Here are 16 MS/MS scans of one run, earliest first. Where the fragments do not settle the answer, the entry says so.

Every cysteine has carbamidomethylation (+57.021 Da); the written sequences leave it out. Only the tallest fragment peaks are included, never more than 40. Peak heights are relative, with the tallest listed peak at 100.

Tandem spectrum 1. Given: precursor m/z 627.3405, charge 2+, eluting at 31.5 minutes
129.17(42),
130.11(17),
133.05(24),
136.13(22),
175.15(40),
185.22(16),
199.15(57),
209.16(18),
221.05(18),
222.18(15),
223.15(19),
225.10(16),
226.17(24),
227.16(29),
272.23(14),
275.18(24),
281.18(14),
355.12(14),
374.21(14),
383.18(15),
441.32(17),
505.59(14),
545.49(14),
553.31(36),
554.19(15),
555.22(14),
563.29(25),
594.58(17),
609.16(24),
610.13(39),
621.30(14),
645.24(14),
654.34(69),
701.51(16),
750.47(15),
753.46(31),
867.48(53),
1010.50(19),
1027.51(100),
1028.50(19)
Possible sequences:
  IICNVTGIAHR [confident]
Specificity: one end was not made by the enzyme
Explained peaks:
y1 175.15
y3 383.18
y5 553.31
y6 654.34
y7 753.46
y8 867.48
y9 1027.51
b2 227.16
b6 701.51
y9-NH3 1010.50
b2-H2O 209.16
a2 199.15
y5 isotope 554.19
y9 isotope 1028.50

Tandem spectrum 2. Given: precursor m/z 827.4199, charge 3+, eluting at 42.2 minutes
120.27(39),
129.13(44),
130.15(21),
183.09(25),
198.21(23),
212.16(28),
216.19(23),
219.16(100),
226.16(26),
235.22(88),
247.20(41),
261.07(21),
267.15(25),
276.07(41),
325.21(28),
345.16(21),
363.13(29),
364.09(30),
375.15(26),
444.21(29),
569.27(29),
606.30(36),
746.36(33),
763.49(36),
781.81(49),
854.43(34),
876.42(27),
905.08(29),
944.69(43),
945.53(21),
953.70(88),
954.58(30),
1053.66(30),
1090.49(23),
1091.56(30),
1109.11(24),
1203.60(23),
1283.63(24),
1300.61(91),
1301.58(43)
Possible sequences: no reliable match

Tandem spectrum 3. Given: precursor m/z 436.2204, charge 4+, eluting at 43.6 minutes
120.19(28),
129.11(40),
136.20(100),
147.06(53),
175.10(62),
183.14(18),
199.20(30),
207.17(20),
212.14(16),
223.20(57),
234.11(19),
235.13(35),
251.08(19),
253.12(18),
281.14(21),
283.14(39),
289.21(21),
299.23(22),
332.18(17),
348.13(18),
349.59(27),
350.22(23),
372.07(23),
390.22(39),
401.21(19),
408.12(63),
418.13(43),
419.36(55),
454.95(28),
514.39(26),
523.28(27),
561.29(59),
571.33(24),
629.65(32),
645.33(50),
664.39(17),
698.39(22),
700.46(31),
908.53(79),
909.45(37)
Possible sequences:
  SSYFPDHPLHSISVR [fairly confident]
Specificity: one end was not made by the enzyme
Explained peaks:
y5 561.29
y5^2 281.14
y6 698.39
y8 908.53
y8^2 454.95
y11^2 629.65
b7^2 418.13
a2 147.06
y1 or b2 175.10
imm(F) 120.19
imm(Y) 136.20
y8 isotope 909.45

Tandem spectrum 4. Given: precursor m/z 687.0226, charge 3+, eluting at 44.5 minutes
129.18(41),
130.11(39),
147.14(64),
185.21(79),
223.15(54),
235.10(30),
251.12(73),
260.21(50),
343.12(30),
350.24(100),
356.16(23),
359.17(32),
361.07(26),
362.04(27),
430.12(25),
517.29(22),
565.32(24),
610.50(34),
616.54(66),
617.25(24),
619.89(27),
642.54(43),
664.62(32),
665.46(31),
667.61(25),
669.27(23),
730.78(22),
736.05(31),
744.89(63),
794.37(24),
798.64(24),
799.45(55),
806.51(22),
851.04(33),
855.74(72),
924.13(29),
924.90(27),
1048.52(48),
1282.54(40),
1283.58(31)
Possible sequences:
  VIHLSNLPHSGYSDSAVLK and a sodium ion in place of a proton (+21.982 Da), position not fixed by the fragments [fairly confident]
Explained peaks:
y1 147.14
y2 260.21
y3 359.17
y4 430.12
y5 517.29
y10 1048.52
y12 1282.54
y15^2 798.64
y16^2 855.74
y17^2 924.13
y17^3 616.54
b3 350.24
b16^2 851.04
y1-H2O 129.18
b15-H2O^2 806.51
a2 185.21
y12 isotope 1283.58

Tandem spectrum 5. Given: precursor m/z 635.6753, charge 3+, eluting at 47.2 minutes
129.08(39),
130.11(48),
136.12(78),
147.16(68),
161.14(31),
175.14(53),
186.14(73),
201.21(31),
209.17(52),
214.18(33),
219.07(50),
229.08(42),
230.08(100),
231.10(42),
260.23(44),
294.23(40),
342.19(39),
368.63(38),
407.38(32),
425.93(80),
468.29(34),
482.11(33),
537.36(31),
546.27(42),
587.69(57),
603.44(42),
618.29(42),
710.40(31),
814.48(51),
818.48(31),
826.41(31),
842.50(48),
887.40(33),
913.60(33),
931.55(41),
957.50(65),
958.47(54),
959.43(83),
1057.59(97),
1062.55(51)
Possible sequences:
  TSTDHGHNLQTVQLLIK [leaning]
Explained peaks:
y1 147.16
y2 260.23
y7 814.48
b8^2 425.93
b9^2 482.11
b10^2 546.27
b13^2 710.40
y1-H2O 129.08
a2 161.14

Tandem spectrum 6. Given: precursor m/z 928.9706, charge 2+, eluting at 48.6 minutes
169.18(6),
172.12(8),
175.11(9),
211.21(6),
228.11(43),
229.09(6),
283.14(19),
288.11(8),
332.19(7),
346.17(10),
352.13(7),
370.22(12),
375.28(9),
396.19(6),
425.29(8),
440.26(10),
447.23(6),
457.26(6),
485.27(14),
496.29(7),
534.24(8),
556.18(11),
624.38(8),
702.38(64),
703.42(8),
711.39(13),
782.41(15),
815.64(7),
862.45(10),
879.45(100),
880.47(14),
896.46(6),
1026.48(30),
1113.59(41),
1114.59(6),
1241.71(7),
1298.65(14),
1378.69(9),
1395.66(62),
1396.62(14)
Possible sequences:
  LNFSPGQSFPASQAHLR [confident]
Specificity: one end was not made by the enzyme
Explained peaks:
y1 175.11
y2 288.11
y3 425.29
y4 496.29
y5 624.38
y6 711.39
y7 782.41
y8 879.45
y8^2 440.26
y9 1026.48
y10 1113.59
y11 1241.71
y12 1298.65
y13 1395.66
y15^2 815.64
b2 228.11
b3 375.28
y8-NH3 862.45
y13-NH3 1378.69
b2-NH3 211.21
y8 isotope 880.47
y10 isotope 1114.59
y13 isotope 1396.62

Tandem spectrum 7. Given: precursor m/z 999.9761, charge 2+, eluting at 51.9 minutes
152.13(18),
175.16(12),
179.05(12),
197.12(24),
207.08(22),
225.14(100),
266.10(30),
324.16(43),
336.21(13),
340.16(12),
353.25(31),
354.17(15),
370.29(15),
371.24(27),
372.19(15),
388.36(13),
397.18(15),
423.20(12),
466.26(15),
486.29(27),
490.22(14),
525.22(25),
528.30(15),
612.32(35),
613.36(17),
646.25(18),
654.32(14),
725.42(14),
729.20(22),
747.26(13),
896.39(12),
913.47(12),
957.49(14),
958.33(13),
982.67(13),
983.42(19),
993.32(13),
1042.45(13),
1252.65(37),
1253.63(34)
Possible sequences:
  HSFNCTPIEGMLSHQLK [confident]
Specificity: one end was not made by the enzyme
Explained peaks:
y3 388.36
y4 525.22
y5 612.32
y6 725.42
y8 913.47
y9 1042.45
y11 1252.65
b2 225.14
b3 372.19
b4 486.29
b5 646.25
b6 747.26
b8 957.49
y3-H2O 370.29
y3-NH3 371.24
y8-NH3 896.39
b2-H2O 207.08
b6-H2O 729.20
a2 197.12
y5 isotope 613.36
y11 isotope 1253.63

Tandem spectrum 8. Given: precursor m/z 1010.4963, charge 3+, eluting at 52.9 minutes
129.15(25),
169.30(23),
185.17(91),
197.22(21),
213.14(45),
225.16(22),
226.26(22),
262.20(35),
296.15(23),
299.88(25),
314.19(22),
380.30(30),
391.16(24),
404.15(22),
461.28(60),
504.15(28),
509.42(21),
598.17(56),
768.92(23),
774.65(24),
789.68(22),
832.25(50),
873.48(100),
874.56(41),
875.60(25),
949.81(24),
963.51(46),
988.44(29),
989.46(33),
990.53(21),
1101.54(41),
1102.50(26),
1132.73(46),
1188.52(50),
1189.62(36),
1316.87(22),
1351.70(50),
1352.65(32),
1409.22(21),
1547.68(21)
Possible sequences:
  VITCEIAWHNKEPVYSLDFQHGTAGR via the M+1 peak [confident]
Explained peaks:
y4 404.15
y5 461.28
y6 598.17
y6^2 299.88
y8 873.48
y9 988.44
y10 1101.54
y11 1188.52
y12 1351.70
y14 1547.68
y14^2 774.65
b2 213.14
b3 314.19
b13^2 789.68
b3-H2O 296.15
a2 185.17
y8 isotope 874.56
y10 isotope 1102.50
y11 isotope 1189.62

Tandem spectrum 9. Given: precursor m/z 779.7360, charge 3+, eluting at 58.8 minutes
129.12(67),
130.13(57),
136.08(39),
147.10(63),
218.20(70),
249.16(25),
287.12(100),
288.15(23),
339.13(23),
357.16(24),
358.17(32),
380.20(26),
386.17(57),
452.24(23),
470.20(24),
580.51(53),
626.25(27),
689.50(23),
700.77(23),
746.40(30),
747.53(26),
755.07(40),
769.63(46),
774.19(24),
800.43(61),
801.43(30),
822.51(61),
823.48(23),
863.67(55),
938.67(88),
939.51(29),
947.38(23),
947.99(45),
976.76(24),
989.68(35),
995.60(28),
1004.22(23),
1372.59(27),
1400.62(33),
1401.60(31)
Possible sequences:
  DGNVLLHEMQIQHPTASLIAK + a sodium ion in place of a proton (+21.982 Da) (site open) [fairly confident]
Explained peaks:
y1 147.10
y2 218.20
y8 800.43
y15^2 863.67
y17^2 976.76
b3 287.12
b4 386.17
b10^2 580.51
b12 1400.62
b12^2 700.77
b13^2 769.63
b17^2 947.38
b18^2 1004.22
y1-H2O 129.12
b17-H2O^2 938.67
a4 358.17
y8 isotope 801.43
b12 isotope 1401.60

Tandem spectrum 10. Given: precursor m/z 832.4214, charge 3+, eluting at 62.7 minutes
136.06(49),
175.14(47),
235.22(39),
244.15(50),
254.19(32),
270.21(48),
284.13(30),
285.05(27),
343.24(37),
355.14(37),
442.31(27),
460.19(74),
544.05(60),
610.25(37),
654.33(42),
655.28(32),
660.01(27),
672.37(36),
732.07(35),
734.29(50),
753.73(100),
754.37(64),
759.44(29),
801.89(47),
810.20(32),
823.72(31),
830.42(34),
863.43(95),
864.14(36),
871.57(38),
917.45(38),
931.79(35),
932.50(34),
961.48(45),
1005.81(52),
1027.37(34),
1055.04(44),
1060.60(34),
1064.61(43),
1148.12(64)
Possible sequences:
  VTSVVFHPSQDLVFSASPDATIR + a sodium ion in place of a proton (+21.982 Da) (site open) [fairly confident]
Explained peaks:
y1 175.14
y4 460.19
y6 672.37
y7 759.44
y8 830.42
y9 917.45
y10 1064.61
y16^2 863.43
y17^2 931.79
y18^2 1005.81
y19^2 1055.04
y21^2 1148.12
b11^2 610.25
y2-H2O 270.21
y4-H2O 442.31

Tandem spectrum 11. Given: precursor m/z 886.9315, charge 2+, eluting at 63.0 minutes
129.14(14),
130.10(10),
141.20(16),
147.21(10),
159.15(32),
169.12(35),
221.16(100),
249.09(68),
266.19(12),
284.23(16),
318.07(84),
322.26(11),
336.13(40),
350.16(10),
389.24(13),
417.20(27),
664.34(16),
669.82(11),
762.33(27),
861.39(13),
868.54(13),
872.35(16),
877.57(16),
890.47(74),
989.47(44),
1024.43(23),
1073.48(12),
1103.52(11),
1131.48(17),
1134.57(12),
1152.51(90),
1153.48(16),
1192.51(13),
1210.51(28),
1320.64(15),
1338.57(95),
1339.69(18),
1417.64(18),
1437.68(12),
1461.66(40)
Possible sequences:
  TFSVWYVPEVTGTHK, carrying a sodium ion in place of a proton (+21.982 Da) at an undetermined site [fairly confident]
Explained peaks:
y1 147.21
y2 284.23
y8 890.47
y9 989.47
y10 1152.51
y11 1338.57
y11^2 669.82
y12 1437.68
b2 249.09
b3 336.13
b9 1131.48
y1-H2O 129.14
y2-H2O 266.19
y8-H2O 872.35
y10-H2O 1134.57
y11-H2O 1320.64
b3-H2O 318.07
b4-H2O 417.20
a2 221.16
a9 1103.52
a13 1461.66
imm(W) 159.15
y10 isotope 1153.48
y11 isotope 1339.69

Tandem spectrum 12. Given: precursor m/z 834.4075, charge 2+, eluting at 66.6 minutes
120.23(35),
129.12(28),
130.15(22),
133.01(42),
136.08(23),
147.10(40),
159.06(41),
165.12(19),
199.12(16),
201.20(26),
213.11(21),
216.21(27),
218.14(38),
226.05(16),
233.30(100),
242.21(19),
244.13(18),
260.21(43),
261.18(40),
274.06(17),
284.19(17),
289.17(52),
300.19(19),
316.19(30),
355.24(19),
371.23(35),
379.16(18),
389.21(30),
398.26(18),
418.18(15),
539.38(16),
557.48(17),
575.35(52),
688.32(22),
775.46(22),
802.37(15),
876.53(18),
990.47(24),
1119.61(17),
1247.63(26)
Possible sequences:
  LFCGAENTSLWELK [confident]
Specificity: one end was not made by the enzyme
Explained peaks:
y1 147.10
y2 260.21
y3 389.21
y4 575.35
y5 688.32
y6 775.46
y7 876.53
y8 990.47
y9 1119.61
y11 1247.63
y1-H2O 129.12
y2-H2O 242.21
y3-H2O 371.23
b2-NH3 244.13
a2 233.30
imm(F) 120.23
imm(W) 159.06

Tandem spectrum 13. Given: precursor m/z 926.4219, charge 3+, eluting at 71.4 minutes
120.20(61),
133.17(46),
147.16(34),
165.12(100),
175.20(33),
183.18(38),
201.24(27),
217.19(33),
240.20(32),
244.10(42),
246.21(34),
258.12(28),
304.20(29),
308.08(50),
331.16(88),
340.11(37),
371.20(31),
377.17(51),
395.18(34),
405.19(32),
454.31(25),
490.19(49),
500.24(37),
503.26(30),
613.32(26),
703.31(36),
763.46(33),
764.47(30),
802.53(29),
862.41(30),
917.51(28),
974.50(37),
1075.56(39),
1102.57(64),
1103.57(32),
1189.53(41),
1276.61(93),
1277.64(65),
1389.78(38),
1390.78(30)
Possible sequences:
  FCSINSGLHSYM[+15.9949]EMPLECILTEK via the M+2 peak [tentative]
  FCSINSGLHSYMEM[+15.9949]PLECILTEK via the M+2 peak [tentative]
Explained peaks (best match):
y1 147.16
y3 377.17
y4 490.19
y6 763.46
y8^2 503.26
y9 1102.57
b2 308.08
b3 395.18
y2-H2O 258.12
imm(F) 120.20

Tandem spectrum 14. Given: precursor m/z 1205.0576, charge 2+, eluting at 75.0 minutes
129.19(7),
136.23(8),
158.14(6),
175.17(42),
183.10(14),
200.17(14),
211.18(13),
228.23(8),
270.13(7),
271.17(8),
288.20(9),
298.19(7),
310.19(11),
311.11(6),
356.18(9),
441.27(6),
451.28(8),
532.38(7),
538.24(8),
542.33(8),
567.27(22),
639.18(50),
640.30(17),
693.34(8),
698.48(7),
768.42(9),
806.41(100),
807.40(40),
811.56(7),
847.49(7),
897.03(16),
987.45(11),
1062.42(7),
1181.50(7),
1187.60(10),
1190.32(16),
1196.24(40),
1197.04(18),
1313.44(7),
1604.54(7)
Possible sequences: unidentified

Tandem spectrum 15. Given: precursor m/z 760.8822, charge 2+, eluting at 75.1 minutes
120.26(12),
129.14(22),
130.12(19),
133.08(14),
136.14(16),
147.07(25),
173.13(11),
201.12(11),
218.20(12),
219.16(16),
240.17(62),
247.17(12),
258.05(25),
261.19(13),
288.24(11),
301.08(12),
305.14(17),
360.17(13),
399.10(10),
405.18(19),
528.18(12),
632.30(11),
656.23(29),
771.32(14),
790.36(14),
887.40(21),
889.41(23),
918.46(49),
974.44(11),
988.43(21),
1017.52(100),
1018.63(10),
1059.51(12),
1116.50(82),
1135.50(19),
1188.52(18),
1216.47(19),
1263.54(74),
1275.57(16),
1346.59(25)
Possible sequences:
  GSIFVVFDSIESAK and a sodium ion in place of a proton (+21.982 Da), position not fixed by the fragments [fairly confident]
Explained peaks:
y1 147.07
y2 218.20
y3 305.14
y7 771.32
y8 918.46
y9 1017.52
y10 1116.50
y11 1263.54
y11^2 632.30
b3 258.05
b4 405.18
b8 887.40
b9 974.44
b11 1216.47
y1-H2O 129.14
y2-NH3 201.12
b3-H2O 240.17
a10 1059.51
a11 1188.52
a12 1275.57
a13 1346.59
y9 isotope 1018.63

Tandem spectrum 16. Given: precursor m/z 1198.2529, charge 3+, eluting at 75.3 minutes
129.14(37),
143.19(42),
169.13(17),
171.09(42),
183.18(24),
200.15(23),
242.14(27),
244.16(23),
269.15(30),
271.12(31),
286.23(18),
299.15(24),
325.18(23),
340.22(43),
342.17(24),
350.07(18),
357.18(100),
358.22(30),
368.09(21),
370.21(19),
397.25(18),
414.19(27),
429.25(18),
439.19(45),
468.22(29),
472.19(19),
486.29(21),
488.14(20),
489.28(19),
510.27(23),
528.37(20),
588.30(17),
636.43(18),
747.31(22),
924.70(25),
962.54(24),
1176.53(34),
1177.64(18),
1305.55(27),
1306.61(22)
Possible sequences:
  AVAGASAMFAGLQDLGVAN[+0.9840]GEDLKETLTNCTEPLK [leaning]
Explained peaks:
y3 357.18
y4 486.29
y6 747.31
y8 962.54
y10 1176.53
y11 1305.55
y16^2 924.70
b2 171.09
b3 242.14
b4 299.15
b5 370.21
b7 528.37
b13^2 588.30
y1-H2O 129.14
y3-NH3 340.22
y4-H2O 468.22
b7-H2O 510.27
a2 143.19
a4 271.12
a5 342.17
a6 429.25
b6-H2O or b10^2 439.19
y3 isotope 358.22
y10 isotope 1177.64
y11 isotope 1306.61

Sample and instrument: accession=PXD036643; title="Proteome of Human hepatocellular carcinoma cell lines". Source species: Homo sapiens. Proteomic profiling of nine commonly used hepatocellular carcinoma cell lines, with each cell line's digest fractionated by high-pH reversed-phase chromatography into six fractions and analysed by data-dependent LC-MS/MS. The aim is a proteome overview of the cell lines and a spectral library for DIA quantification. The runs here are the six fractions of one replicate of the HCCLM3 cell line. The sample: run type: fraction series; strain: HCCLM3; material: cultured cells; health: hepatocellular carcinoma; medium: DMEM with 10% fetal bovine serum; extract: whole-cell lysate tryptic peptides, high-pH reversed-phase fractionated; fraction: 6. The proteins underwent trypsin digestion. The measurements used Q Exactive HF as the mass spectrometer and HCD for fragmentation. The fragment scans are low resolution (about ±0.5 m/z).